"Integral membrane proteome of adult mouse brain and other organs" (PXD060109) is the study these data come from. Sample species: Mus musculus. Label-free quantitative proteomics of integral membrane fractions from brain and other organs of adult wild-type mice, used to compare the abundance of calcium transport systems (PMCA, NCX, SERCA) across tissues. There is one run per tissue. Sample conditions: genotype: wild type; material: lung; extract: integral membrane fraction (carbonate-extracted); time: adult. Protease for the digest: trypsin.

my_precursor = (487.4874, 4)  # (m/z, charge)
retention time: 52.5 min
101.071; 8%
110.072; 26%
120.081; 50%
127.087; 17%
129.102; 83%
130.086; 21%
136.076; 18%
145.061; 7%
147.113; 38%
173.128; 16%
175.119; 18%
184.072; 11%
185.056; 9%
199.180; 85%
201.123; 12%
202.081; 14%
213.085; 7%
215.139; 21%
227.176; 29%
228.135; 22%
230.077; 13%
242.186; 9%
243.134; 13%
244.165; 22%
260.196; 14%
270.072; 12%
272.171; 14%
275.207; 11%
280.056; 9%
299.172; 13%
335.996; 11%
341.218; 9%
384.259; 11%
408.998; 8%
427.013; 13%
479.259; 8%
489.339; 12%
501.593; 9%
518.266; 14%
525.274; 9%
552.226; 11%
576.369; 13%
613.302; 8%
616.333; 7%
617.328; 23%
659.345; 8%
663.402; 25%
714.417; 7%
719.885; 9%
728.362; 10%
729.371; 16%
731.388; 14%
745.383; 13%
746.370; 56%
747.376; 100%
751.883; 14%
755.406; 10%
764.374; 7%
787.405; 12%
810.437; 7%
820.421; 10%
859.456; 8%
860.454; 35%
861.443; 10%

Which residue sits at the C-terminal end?
Lysine, i.e. K.

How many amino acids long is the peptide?
It contains 17 residues.

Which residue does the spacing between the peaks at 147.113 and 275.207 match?
Observed 128.094, residue mass 128.095, matched to lysine (K).

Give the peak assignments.
120.08 = immonium F, 129.10 = y1-H2O, 130.09 = y1-NH3, 136.08 = immonium Y, 147.11 = y1, 202.08 = a2, 230.08 = b2, 270.07 = b3-NH3, 275.21 = y2, 479.26 = y8^2+, 489.34 = y4, 501.59 = y12^3+, 525.27 = y13^3+, 576.37 = y5, 663.40 = y6, 719.89 = y12-CH4SO^2+, 751.88 = y12^2+, 755.41 = y13-CH4SO^2+, 787.41 = y13^2+, 810.44 = y7

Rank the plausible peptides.
NDGSAERPYFM[Oxidation]SSTLKK
Confidence: high, 99%

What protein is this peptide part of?
Choline transporter-like protein 2 (Slc44a2, Q8BY89), residues 678 to 694.

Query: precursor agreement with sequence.
Theory gives m/z 487.4874; the error is then +0.1 ppm.

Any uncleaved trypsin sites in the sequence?
The peptide has 1, after K16.